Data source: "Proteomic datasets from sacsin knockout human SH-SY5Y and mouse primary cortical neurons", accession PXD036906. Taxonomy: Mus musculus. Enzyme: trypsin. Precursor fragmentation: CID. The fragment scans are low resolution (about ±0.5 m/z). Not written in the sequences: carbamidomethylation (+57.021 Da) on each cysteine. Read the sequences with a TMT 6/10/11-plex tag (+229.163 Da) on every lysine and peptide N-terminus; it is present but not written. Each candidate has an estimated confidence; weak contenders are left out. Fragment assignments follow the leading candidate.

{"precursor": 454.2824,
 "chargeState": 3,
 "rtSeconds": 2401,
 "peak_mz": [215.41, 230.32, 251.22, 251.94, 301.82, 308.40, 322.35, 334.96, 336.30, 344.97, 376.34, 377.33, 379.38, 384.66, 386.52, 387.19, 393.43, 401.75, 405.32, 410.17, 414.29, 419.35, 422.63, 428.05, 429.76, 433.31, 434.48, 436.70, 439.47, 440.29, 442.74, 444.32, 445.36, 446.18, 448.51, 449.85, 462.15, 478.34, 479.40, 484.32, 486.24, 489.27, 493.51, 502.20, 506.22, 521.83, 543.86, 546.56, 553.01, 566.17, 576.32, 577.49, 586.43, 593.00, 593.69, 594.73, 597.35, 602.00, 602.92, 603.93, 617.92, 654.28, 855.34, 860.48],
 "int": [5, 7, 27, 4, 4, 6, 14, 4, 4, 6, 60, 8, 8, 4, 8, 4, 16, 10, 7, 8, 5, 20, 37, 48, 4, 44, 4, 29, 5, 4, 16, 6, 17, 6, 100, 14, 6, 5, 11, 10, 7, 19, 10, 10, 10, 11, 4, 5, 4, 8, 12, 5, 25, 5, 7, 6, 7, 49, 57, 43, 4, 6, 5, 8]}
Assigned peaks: 448.51: parent-H2O^3+; 376.34: y1; 436.70: b6^2+; 251.22: b2^2+; 586.43: a3; 489.27: y2; 393.43: b5^2+; 576.32: y3; 479.40: y7-H2O^2+; 493.51: b7^2+; 484.32: b2-NH3 or b7-H2O^2+; 377.33: y1 isotope; 860.48: y6; 597.35: b3-NH3; 577.49: y3 isotope; 336.30: b4^2+
Sequence: RDLGNSIK
Estimated confidence: 98%
Molecular formula: C53[13C]8H107N15[15N]2O17 | Calculated monoisotopic mass: 1359.8240 Da | Error: +1.0 ppm | Bond coverage: 5 of 7 | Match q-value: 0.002 | From protein: Kinase suppressor of Ras 2 (Ksr2, Q3UVC0) | Residues: 406-413 | Taxon: Mus musculus | Neutral mass: 1359.825 Da | Residues whose order the peaks leave open: R1-D2, L3-G4